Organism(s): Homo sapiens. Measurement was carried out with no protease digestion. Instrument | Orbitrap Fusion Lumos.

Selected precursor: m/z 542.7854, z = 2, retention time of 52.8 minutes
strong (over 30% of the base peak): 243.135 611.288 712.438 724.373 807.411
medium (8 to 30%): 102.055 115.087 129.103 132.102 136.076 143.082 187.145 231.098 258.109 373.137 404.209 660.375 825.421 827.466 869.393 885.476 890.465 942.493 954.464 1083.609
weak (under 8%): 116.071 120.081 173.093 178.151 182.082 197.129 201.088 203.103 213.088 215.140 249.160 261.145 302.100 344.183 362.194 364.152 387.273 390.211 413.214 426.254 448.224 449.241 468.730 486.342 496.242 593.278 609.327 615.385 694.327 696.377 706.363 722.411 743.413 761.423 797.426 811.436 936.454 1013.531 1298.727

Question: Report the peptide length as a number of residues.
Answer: Its length is 10 residues.

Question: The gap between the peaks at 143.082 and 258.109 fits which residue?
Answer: The interval measures 115.027 and matches aspartate (D), residue mass 115.027.

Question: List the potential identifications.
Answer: AADDPEVRVL
ID confidence: 99%
Other candidates: none in contention

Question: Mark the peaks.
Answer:
| m/z | ion |
|---|---|
| 102.055 | imm(E) |
| 115.087 | a2 |
| 132.102 | y1 |
| 143.082 | b2 |
| 258.109 | b3 |
| 302.100 | ADD internal |
| 373.137 | b4 |
| 387.273 | y3 |
| 468.730 | b9-NH3^2+ |
| 486.342 | y4 |
| 615.385 | y5 |
| 712.438 | y6 |
| 827.466 | y7 |
| 936.454 | b9-NH3 |
| 942.493 | y8 |
| 1013.531 | y9 |

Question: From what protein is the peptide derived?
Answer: Ephrin-A1 (EFNA1, P20827), residues 167 to 176.